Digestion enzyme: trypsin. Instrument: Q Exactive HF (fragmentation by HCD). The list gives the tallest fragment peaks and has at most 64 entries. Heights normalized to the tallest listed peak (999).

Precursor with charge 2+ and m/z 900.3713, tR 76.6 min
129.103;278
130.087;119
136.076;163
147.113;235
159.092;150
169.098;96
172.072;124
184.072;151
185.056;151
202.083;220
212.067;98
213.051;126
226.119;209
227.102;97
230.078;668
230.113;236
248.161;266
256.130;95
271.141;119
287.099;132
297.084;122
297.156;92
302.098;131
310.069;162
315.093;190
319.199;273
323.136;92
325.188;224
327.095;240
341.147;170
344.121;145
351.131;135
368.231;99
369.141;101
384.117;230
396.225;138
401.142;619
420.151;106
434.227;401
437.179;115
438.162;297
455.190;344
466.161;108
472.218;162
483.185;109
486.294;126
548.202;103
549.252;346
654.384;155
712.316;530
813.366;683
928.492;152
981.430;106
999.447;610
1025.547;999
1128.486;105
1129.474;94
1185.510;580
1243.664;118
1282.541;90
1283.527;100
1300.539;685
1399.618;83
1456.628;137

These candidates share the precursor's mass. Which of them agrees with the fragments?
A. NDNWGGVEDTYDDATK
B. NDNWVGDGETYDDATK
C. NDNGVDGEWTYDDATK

Option C, NDNGVDGEWTYDDATK. Number of matched b and y ions: 10 for A, 10 for B and 16 for C.

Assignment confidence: firm
Peaks accounted for: y1-H2O+ 129.103, y1-NH3+ 130.087, imm Y 136.076, y1+ 147.113, imm W 159.092, internal NG 172.072, a2+ 202.083, b2-H2O+ 212.067, b2-NH3+ 213.051, b2+ 230.078, y2+ 248.161, internal NGV 271.141, internal DNG 287.099, internal DGE 302.098, y3+ 319.199, b3-NH3+ 327.095, b3+ 344.121, b4-NH3+ 384.117, b4+ 401.142, y4+ 434.227, b5-NH3+ 483.185, y5+ 549.252, y6+ 712.316, y7+ 813.366, y8-H2O+ 981.430, y8+ 999.447, y9+ 1128.486, y10+ 1185.510, y11+ 1300.539, y12+ 1399.618, y13+ 1456.628